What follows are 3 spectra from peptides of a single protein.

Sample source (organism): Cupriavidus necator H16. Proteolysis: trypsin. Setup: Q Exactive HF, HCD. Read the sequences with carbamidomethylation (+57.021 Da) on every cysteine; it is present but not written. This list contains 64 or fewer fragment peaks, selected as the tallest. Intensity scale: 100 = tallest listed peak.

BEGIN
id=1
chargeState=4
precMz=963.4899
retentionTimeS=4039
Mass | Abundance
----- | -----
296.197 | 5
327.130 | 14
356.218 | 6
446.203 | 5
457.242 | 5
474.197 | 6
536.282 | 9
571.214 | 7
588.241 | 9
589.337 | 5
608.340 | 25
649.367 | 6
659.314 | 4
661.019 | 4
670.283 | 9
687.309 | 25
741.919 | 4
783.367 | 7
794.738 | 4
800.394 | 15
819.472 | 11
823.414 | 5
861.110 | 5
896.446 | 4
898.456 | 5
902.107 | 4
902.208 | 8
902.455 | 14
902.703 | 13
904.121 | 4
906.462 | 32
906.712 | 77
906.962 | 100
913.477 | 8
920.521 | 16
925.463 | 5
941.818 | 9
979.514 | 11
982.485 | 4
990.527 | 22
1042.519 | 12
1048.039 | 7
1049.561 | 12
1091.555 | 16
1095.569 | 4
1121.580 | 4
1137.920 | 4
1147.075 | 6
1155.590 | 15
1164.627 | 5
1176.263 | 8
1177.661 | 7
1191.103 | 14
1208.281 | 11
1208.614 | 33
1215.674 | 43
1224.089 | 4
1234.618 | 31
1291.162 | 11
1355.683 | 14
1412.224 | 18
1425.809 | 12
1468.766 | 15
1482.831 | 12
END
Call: DIPNDFNVIIEISAQSDPVKYEADKETGLLFVDR
Assignment confidence: secure
Interpreted peaks: 327.130 [PND internal]; 356.218 [IIE internal]; 474.197 [PNDF internal]; 536.282 [y_4]; 588.241 [PNDFN internal]; 589.337 [y_10^2]; 649.367 [y_5]; 687.309 [PNDFNV internal]; 819.472 [y_7]; 823.414 [y_22^3]; 861.110 [y_23^3]; 904.121 [y_24^3]; 906.462 [y_32^4]; 906.712 [y_32^4 isotope]; 906.962 [y_32^4 2nd isotope]; 920.521 [y_8]; 941.818 [y_25^3]; 979.514 [y_26^3]; 990.527 [y_17^2]; 1048.039 [y_18^2]; 1049.561 [y_9]; 1091.555 [y_19^2]; 1137.920 [y_30^3]; 1147.075 [y_20-NH3^2]; 1155.590 [y_20^2]; 1177.661 [y_10]; 1191.103 [y_21^2]; 1208.281 [y_32^3]; 1208.614 [y_32^3 isotope]; 1234.618 [y_22^2]; 1291.162 [y_23^2]; 1355.683 [y_24^2]; 1412.224 [y_25^2]; 1468.766 [y_26^2]

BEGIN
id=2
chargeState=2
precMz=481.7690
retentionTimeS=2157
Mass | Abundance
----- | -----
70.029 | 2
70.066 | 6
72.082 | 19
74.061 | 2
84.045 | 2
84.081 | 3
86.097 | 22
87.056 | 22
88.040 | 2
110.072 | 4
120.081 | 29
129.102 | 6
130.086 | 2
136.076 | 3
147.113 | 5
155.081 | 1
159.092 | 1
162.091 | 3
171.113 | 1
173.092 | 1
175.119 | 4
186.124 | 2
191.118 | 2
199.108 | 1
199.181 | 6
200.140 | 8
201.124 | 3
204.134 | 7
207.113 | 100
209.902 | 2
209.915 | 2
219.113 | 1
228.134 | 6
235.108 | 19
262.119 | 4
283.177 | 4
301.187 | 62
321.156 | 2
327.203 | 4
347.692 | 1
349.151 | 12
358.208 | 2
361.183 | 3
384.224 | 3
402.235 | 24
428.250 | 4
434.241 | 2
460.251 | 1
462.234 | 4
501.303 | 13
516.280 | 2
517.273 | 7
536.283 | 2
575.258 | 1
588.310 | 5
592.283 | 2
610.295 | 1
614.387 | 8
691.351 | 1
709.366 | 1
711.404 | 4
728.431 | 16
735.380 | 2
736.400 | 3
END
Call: SFNLVTPGK
Assignment confidence: secure
Interpreted peaks: 70.066 [imm P]; 72.082 [imm V]; 74.061 [imm T]; 84.081 [imm K-NH3]; 86.097 [imm L/I]; 87.056 [imm N]; 120.081 [imm F]; 129.102 [y_1-H2O]; 130.086 [y_1-NH3]; 147.113 [y_1]; 155.081 [PG internal]; 171.113 [TP-CO internal]; 186.124 [y_2-H2O]; 199.108 [TP internal]; 200.140 [NL-CO internal]; 201.124 [VT internal]; 204.134 [y_2]; 207.113 [a_2]; 228.134 [NL internal]; 235.108 [b_2]; 262.119 [FN internal]; 283.177 [y_3-H2O]; 301.187 [y_3]; 321.156 [a_3]; 327.203 [NLV internal]; 349.151 [b_3]; 384.224 [y_4-H2O]; 402.235 [y_4]; 428.250 [NLVT internal]; 434.241 [a_4]; 462.234 [b_4]; 501.303 [y_5]; 614.387 [y_6]; 711.404 [y_7-NH3]; 728.431 [y_7]

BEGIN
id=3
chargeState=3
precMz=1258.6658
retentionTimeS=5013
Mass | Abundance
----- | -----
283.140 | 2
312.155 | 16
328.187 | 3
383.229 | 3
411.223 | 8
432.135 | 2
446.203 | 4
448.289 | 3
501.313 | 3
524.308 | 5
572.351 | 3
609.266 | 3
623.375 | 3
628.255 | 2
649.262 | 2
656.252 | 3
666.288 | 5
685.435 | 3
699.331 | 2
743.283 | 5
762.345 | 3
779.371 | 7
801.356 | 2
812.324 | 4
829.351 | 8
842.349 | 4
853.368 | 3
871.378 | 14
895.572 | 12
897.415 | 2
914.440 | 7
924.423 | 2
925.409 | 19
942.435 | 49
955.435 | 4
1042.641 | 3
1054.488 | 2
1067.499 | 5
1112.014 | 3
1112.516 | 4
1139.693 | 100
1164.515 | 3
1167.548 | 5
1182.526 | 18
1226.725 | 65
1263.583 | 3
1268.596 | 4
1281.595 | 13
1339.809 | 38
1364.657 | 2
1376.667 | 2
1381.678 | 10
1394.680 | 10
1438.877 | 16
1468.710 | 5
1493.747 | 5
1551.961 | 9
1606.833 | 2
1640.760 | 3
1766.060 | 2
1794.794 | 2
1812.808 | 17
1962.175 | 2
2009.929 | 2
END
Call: YPANYGYIPQTLSGDGDPVDVLVLSPFPILAGAVVR
Assignment confidence: secure
Interpreted peaks: 283.140 [PAN internal]; 312.155 [DPV internal]; 328.187 [DVL internal]; 411.223 [PVDV internal]; 446.203 [b_4]; 448.289 [y_9^2]; 501.313 [y_5]; 524.308 [PVDVL internal]; 572.351 [y_6]; 609.266 [b_5]; 623.375 [PVDVLV internal]; 649.262 [b_6-NH3]; 666.288 [b_6]; 685.435 [y_7]; 801.356 [a_7]; 812.324 [b_7-NH3]; 829.351 [b_7]; 895.572 [y_9]; 914.440 [a_8]; 924.423 [b_8-H2O]; 925.409 [b_8-NH3]; 942.435 [b_8]; 1042.641 [y_10]; 1139.693 [y_11]; 1167.548 [b_10]; 1226.725 [y_12]; 1268.596 [b_11]; 1339.809 [y_13]; 1364.657 [b_12-NH3]; 1381.678 [b_12]; 1438.877 [y_14]; 1468.710 [b_13]; 1551.961 [y_15]; 1640.760 [b_15]; 1766.060 [y_17]; 1794.794 [b_17-H2O]; 1812.808 [b_17]; 1962.175 [y_19]

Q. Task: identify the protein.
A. Inorganic pyrophosphatase (ppa, Q0KDM7).

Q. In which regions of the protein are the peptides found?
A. SFNLVTPGK (2-10), DIPNDFNVIIEISAQSDPVKYEADKETGLLFVDR (11-44), YPANYGYIPQTLSGDGDPVDVLVLSPFPILAGAVVR (52-87).

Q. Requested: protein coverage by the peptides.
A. The coverage comes to 79 of 175 residues, or 45%.